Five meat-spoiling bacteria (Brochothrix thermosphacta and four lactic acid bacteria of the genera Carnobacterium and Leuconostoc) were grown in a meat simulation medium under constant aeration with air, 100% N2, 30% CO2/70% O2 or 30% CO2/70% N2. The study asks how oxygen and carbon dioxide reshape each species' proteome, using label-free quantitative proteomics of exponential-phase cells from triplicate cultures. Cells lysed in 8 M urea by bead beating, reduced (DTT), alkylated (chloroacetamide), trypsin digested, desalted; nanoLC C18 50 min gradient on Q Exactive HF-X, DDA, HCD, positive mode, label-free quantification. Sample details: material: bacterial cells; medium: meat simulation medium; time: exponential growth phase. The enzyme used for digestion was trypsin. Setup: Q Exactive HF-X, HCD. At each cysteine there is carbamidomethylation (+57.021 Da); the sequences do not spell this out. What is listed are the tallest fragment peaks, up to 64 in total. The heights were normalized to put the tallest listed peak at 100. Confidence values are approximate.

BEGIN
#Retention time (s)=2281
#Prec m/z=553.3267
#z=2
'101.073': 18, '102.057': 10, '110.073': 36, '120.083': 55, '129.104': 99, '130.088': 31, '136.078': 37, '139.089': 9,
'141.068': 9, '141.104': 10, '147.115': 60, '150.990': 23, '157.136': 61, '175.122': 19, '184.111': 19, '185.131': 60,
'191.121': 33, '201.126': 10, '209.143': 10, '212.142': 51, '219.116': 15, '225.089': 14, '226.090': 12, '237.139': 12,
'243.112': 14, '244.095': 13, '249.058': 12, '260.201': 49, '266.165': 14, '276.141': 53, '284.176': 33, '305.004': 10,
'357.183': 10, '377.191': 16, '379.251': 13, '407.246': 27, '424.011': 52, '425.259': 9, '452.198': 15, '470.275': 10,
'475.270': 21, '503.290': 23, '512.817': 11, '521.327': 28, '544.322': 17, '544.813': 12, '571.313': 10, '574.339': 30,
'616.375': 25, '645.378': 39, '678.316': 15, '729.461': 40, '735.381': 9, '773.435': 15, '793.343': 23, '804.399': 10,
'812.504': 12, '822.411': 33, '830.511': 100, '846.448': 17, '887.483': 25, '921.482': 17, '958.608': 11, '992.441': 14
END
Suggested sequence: M(+15.99)KTLINELK - near certain, 99%
Modified residues: oxidation on M1; Elemental formula: C48H88N12O15S; Error: +15.9 ppm; Explained intensity: 43%; Protein: Phosphate acetyltransferase (pta, A0A1D2L2U4); Measured neutral mass: 1104.639 Da; Order not fixed by the main ion series: N6-E7
Annotated peaks:
102.057,imm E
129.104,y1-H2O+
130.088,y1-NH3+
147.115,y1+
212.142,b2-CH4SO+
260.201,y2+
276.141,b2+
357.183,int INE
377.191,b3+
407.246,y7-NH3++
503.290,y4+
521.327,precursor-CH4SO++
544.322,precursor-H2O++
544.813,precursor-NH3++
616.375,y5+
729.461,y6+
812.504,y7-H2O+
830.511,y7+
846.448,b7+
958.608,y8+